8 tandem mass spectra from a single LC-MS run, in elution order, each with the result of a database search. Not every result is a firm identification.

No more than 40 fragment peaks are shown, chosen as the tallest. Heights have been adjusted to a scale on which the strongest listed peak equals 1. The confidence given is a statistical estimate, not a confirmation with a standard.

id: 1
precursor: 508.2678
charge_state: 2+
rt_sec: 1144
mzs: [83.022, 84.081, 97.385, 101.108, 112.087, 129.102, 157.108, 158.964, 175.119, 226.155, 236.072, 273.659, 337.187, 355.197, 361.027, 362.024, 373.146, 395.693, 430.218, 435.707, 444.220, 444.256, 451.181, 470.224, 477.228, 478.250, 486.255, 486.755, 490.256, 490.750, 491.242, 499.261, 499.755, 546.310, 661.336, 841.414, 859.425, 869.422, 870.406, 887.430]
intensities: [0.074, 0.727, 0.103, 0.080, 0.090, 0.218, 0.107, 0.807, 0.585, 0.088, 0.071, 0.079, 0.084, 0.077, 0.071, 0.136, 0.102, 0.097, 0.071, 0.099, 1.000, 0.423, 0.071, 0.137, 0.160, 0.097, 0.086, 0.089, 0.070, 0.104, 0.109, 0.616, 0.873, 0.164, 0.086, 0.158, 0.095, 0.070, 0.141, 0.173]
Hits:
- KPEDTNRR (confidence 0.99)
PTMs: none; Explained intensity: 65%; Bond coverage: 5 of 7; Protein match: Scaffold protein ILK (ILK, Q13418)
Peak assignments:
175.119  y1
546.310  y4
273.659  y4^2+
661.336  y5
395.693  y6^2+
887.430  y7
444.220  y7^2+
226.155  b2
355.197  b3
470.224  b4
841.414  b7
157.108  y1-H2O
869.422  y7-H2O
870.406  y7-NH3
435.707  y7-NH3^2+
337.187  b3-H2O
101.108  a1
499.261  precursor-H2O^2+
499.755  precursor-NH3^2+
84.081  Imm-K-NH3
112.087  Imm-R-NH3

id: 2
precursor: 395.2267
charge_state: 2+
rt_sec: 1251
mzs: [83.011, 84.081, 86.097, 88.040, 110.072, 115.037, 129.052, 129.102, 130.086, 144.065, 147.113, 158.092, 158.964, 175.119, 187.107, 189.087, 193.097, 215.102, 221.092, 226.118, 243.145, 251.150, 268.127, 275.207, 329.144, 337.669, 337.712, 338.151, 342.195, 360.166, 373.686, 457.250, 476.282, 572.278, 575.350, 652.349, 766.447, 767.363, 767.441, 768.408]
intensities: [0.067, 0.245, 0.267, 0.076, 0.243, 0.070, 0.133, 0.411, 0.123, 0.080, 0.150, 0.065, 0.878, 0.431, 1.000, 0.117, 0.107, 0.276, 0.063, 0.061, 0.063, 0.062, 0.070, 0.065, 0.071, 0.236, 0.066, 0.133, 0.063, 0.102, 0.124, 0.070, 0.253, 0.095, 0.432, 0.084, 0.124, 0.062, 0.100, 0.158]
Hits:
- DVVSNKK (confidence 0.98)
PTMs: none; Explained intensity: 42%; Bond coverage: 5 of 6
Peak assignments:
147.113  y1
275.207  y2
476.282  y4
575.350  y5
337.712  y6^2+
215.102  b2
129.102  y1-H2O
130.086  y1-NH3
88.040  a1
187.107  a2
84.081  Imm-K-NH3

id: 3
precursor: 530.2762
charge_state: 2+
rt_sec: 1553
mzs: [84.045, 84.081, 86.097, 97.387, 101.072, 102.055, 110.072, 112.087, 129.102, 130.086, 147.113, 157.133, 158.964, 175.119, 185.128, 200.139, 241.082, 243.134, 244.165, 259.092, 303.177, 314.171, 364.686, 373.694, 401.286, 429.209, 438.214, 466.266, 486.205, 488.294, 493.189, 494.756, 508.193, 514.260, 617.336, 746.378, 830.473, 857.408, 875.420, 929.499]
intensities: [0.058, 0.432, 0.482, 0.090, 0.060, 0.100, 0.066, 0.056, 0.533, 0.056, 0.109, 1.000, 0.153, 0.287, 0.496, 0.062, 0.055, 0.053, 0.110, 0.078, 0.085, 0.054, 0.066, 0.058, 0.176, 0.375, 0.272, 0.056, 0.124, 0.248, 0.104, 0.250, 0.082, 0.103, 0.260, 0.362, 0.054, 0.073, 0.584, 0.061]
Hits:
- ALEEEGKQR (confidence 0.99)
PTMs: none; Explained intensity: 75%; Bond coverage: 7 of 8; Protein match: Cingulin (CGN, Q9P2M7)
Peak assignments:
175.119  y1
303.177  y2
488.294  y4
617.336  y5
746.378  y6
373.694  y6^2+
875.420  y7
438.214  y7^2+
494.756  y8^2+
185.128  b2
314.171  b3
364.686  y6-H2O^2+
857.408  y7-H2O
429.209  y7-H2O^2+
157.133  a2
241.082  int(EE-H2O)
243.134  int(LE)
259.092  int(EE)
84.045  Imm-E-H2O
84.081  Imm-K-NH3
86.097  Imm-L/I
101.072  Imm-Q
102.055  Imm-E
112.087  Imm-R-NH3

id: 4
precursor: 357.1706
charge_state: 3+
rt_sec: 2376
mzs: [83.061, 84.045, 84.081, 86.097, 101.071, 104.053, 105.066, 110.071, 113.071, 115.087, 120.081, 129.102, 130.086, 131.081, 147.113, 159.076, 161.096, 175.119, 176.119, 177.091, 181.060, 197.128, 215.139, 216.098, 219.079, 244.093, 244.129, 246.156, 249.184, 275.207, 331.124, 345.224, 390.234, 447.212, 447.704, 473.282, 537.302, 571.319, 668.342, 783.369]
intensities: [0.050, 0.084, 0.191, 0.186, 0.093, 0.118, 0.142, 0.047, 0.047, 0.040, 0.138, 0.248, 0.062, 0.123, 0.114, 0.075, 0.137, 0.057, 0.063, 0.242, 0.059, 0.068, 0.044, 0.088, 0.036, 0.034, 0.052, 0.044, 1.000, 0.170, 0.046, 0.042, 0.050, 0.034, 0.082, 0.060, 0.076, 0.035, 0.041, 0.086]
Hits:
- ASQDMFDKK (confidence 0.99)
PTMs: none; Explained intensity: 42%; Bond coverage: 7 of 8; Protein match: Hydroxymethylglutaryl-CoA synthase, mitochondrial (HMGCS2, P54868)
Peak assignments:
147.113  y1
275.207  y2
390.234  y3
537.302  y4
668.342  y5
783.369  y6
159.076  b2
129.102  y1-H2O
130.086  y1-NH3
447.212  y7-H2O^2+
447.704  y7-NH3^2+
131.081  a2
331.124  int(SQD)
84.045  Imm-Q-NH3
84.081  Imm-K-NH3
101.071  Imm-Q
104.053  Imm-M
120.081  Imm-F

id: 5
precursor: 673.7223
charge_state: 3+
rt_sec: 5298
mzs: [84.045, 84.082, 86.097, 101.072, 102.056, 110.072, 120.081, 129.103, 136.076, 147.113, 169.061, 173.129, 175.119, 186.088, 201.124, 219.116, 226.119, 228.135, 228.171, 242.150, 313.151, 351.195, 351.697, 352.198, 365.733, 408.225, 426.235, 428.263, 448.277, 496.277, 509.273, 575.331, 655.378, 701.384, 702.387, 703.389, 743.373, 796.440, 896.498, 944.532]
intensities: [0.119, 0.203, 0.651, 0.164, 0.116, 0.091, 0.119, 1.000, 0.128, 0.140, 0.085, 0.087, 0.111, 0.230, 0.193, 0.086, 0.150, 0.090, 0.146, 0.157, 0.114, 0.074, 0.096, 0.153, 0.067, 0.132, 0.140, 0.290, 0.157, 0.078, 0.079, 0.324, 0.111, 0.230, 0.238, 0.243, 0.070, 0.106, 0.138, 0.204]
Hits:
- VKTVVQLEGDNKLVTTFK (confidence 0.60)
Peak assignments:
147.113  y1
496.277  y4
796.440  y14^2+
896.498  y16^2+
228.171  b2
129.103  y1-H2O
84.045  Imm-E-H2O
84.082  Imm-K-NH3
86.097  Imm-L/I
101.072  Imm-Q
102.056  Imm-E
120.081  Imm-F

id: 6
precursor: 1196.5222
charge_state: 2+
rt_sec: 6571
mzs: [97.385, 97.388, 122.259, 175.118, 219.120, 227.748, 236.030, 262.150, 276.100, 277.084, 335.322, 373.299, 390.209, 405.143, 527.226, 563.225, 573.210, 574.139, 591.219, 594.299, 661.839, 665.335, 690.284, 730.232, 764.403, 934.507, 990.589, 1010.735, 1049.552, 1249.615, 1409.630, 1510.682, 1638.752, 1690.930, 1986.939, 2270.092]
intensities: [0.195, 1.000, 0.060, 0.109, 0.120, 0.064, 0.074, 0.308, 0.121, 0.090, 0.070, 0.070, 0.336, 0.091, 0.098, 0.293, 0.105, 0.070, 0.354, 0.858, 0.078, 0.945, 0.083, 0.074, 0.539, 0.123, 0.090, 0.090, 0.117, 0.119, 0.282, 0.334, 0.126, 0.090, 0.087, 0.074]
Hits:
- AGM[+15.9949]EWYQTC[+57.0215]SNNGLVAGFQSR (confidence 0.99)
PTMs: oxidation on M3 and carbamidomethylation on C9; Explained intensity: 61%; Bond coverage: 12 of 20; Protein match: Dermatopontin (DPT, Q07507)
Peak assignments:
175.118  y1
262.150  y2
390.209  y3
594.299  y5
665.335  y6
764.403  y7
934.507  y9
1249.615  y12
1638.752  y15
276.100  b3
405.143  b4
591.219  b5
527.226  b5-CH4SO
573.210  b5-H2O
690.284  b6-CH4SO
563.225  a5
277.084  int(M[+15.9949]E)

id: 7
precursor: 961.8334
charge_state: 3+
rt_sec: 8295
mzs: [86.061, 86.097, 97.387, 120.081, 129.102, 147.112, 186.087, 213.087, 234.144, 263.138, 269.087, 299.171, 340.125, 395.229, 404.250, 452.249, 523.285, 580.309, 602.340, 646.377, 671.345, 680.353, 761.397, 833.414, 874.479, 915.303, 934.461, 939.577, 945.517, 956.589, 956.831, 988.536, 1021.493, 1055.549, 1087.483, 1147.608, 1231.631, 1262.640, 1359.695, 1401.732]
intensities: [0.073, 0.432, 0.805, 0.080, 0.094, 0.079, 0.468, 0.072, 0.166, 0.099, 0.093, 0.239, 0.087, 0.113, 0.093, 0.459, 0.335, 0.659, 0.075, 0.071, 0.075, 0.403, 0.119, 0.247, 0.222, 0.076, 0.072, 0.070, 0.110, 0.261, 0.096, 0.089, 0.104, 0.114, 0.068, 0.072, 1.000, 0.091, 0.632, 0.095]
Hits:
- GQILTM[+15.9949]ANPIIGNGGAPDTTALDELGLSK (confidence 0.90)
PTMs: oxidation on M6; Explained intensity: 43%; Bond coverage: 13 of 28; Protein match: Carbamoyl-phosphate synthase [ammonia], mitochondrial (CPS1, P31327)
Peak assignments:
147.112  y1
234.144  y2
404.250  y4
646.377  y6
761.397  y7
874.479  y8
945.517  y9
1147.608  y11
1262.640  y12
1359.695  y13
680.353  y13^2+
186.087  b2
299.171  b3
1055.549  b10
129.102  y1-H2O
671.345  y13-H2O^2+
395.229  b4-NH3
213.087  int(PD)
86.097  Imm-L/I

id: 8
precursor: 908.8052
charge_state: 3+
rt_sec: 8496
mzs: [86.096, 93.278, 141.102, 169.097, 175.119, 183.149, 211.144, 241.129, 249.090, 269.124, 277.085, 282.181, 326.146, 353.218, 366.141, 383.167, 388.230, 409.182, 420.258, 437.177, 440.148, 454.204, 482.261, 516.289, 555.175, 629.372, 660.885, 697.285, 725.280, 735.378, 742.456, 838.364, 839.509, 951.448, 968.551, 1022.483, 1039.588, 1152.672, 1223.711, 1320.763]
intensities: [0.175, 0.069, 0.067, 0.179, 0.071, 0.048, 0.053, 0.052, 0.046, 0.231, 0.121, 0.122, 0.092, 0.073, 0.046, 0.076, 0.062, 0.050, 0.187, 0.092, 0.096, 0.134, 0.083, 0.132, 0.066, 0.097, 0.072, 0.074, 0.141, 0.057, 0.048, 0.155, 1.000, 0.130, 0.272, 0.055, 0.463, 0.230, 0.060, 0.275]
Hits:
- M[+15.9949]EYDGILIAGGPGNPALAEPLIQNVR (confidence 0.99)
PTMs: oxidation on M1; Explained intensity: 90%; Bond coverage: 18 of 25; Protein match: Carbamoyl-phosphate synthase [ammonia], mitochondrial (CPS1, P31327)
Peak assignments:
175.119  y1
388.230  y3
516.289  y4
629.372  y5
742.456  y6
839.509  y7
420.258  y7^2+
968.551  y8
1039.588  y9
1152.672  y10
1223.711  y11
1320.763  y12
660.885  y12^2+
277.085  b2
440.148  b3
555.175  b4
725.280  b6
838.364  b7
951.448  b8
1022.483  b9
249.090  a2
697.285  a6
141.102  int(PA-CO)
169.097  int(PA)
183.149  int(PL-CO)
211.144  int(PL)
269.124  int(PGN)
282.181  int(PAL)
326.146  int(GPGN)
353.218  int(PALA)
482.261  int(PALAE)
86.096  Imm-L/I

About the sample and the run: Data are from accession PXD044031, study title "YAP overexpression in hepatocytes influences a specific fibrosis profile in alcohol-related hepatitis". Sample origin: Homo sapiens. Recorded for this sample: material: liver tissue; extract: insoluble fraction (RIPA pellet re-extraction). Digestion: trypsin. Spectra were acquired by HCD fragmentation; the instrument was Q Exactive Plus.